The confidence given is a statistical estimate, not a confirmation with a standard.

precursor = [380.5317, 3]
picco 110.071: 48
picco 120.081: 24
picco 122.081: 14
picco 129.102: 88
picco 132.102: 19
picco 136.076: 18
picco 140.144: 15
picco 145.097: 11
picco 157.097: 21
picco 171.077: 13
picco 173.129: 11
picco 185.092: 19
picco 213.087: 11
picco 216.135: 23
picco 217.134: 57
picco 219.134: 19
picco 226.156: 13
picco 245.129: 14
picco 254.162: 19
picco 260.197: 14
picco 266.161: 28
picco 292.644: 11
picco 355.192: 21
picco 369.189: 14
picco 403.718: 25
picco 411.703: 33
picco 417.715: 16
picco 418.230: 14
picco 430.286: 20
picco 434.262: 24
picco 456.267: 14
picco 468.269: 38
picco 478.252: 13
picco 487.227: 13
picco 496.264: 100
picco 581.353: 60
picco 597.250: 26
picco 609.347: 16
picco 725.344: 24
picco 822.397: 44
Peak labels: 132.10 is y1 +L; 219.13 is y2 +S; 478.25 is y8(2+); 185.09 is b2 +SP; 157.10 is a2; 110.07 is imm(H)
Peptide call: SPDTNRIHSL [90%]
Monoisotopic mass: 1138.5731 Da
Mass error: +0.2 ppm
Matched intensity: 14%
Bonds covered: 3 of 9
Protein: Kinesin-like protein KIF27 (KIF27, Q86VH2)
Position in protein: 388-397
Neutral mass: 1138.573 Da

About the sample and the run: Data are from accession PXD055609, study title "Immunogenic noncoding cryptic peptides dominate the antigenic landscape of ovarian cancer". Sample: Homo sapiens. Conditions of this sample: clinical group: metastatic ovarian cancer; extract: HLA class I immunopeptidome. These peptides were analyzed without prior protease digestion. The fragmentation method was HCD, and the measurements were made on Orbitrap Eclipse.